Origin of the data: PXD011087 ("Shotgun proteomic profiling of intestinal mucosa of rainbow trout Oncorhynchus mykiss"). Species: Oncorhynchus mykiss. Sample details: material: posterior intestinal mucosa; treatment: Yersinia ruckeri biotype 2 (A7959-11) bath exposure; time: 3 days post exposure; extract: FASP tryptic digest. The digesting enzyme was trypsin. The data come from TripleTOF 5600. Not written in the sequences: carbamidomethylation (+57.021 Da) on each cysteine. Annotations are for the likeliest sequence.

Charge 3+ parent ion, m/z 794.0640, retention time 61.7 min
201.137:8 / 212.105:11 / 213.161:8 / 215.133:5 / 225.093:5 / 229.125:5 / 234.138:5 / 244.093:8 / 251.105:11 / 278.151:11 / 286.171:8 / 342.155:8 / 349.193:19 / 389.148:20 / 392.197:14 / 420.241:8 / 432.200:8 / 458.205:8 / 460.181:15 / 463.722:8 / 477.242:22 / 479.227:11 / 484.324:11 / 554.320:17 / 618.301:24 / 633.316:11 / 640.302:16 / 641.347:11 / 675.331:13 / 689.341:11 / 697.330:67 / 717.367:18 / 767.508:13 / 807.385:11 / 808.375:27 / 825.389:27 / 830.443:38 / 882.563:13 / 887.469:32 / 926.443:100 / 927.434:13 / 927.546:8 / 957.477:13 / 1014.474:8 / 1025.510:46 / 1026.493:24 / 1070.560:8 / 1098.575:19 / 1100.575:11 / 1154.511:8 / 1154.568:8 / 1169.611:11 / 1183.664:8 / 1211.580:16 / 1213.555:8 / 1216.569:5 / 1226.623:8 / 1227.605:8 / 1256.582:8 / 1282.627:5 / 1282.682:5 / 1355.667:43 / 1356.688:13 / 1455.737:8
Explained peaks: 278.151 is y2, 349.193 is y3, 477.242 is y5, 640.302 is y6, 697.330 is y7, 825.389 is y8, 926.443 is y9, 463.722 is y9 2+, 1025.510 is y10, 1154.568 is y11, 1211.580 is y12, 1282.627 is y13, 213.161 is b2, 717.367 is b6, 830.443 is b7, 887.469 is b8, 1098.575 is b10, 1169.611 is b11, 1226.623 is b12, 1355.667 is b13, 808.375 is y8-NH3, 342.155 is GFH internal
Peptide call: VIGFHYLGPNAGEVTQGYGAAMK
Estimated confidence: 99%
Not ruled out: -
PTMs: none
Elemental formula: C108H162N28O31S
Mass error: +0.8 ppm
Intensity explained: 56%
Cleavages seen: 15 of 22